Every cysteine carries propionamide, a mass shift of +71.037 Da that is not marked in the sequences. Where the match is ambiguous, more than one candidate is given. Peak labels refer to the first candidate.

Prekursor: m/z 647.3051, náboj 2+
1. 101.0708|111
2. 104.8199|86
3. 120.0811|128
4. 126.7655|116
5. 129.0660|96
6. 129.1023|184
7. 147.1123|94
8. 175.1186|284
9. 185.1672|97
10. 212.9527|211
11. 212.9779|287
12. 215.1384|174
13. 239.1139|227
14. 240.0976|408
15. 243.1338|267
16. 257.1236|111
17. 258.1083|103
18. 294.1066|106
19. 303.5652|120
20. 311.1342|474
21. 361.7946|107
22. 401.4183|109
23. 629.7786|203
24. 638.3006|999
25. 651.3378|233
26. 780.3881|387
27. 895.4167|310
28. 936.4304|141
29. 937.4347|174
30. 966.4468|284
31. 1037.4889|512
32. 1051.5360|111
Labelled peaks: 175.1186: y1 +R; 651.3378: y5; 780.3881: y6 +E; 895.4167: y7 +D; 966.4468: y8 +A; 1037.4889: y9 +A; 257.1236: b2 +QQ; 239.1139: b2-H2O; 240.0976: b2-NH3; 311.1342: b3-NH3; 101.0708: a1; 638.3006: parent-H2O++; 258.1083: AAD internal; 120.0811: imm F
Best match: QQAADESEFLR
Confidence in the match: very high, 99%
Competing matches: none found
Modified residues: none
Calculated monoisotopic mass: 1292.5997 Da
Mass error: -3.1 ppm
Cleavages seen: 6 of 10
Source protein: Huntingtin-interacting protein 1 (HIP1, F1MWF0)
Residues whose order the peaks leave open: S7-L10

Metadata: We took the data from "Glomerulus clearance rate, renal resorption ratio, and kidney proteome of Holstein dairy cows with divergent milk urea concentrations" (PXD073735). Species of origin: Bos taurus. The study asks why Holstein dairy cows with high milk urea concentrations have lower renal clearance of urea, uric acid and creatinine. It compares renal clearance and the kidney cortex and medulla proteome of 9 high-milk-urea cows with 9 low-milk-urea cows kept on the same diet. Recorded for this sample: strain: German Holstein; material: kidney cortex and medulla; medium: total mixed ration, 15% crude protein. Proteolysis was carried out with trypsin. Spectrometer: Q Exactive HF.